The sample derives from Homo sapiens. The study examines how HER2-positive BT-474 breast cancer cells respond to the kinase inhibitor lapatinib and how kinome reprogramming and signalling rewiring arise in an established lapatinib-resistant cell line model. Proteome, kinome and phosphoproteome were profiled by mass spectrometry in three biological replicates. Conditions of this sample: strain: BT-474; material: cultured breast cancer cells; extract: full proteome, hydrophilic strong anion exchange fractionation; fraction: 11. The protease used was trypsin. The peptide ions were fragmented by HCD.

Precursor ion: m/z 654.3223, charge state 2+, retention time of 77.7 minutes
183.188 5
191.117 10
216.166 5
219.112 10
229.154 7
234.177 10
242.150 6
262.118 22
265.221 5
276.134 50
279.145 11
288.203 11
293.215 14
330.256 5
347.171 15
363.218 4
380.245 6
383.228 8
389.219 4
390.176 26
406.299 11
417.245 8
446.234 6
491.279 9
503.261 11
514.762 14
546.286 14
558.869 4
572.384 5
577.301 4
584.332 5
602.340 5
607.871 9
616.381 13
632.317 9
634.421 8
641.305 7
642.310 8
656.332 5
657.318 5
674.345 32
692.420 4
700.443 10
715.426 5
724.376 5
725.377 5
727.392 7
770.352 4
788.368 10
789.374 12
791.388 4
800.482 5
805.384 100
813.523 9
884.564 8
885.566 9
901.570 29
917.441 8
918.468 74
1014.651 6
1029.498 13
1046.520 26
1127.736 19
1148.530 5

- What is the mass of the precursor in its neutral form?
  Take the m/z, subtract 1.00728, multiply what remains by 2, and you get 1306.630 Da.

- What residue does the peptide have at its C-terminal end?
  Arginine (R).

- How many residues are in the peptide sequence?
  The peptide has 10 residues.

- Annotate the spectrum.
  288.203,y2+
417.245,y3+
546.286,y4+
674.345,y5+
805.384,y6+
918.468,y7+
1046.520,y8+
262.118,b2+
390.176,b3+
503.261,b4+
656.332,y5-H2O+
657.318,y5-NH3+
1029.498,y8-NH3+
514.762,y8-H2O++
242.150,internal QI
276.134,internal FQ
389.219,internal FQI

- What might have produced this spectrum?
  [Carbamyl]-AFQIMQEELR
Match probability: 0.99

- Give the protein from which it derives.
  Golgin subfamily B member 1 (GOLGB1, Q14789), residues 2930 to 2939.

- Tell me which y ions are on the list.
  y2, y3, y4, y5, y6, y7 and y8.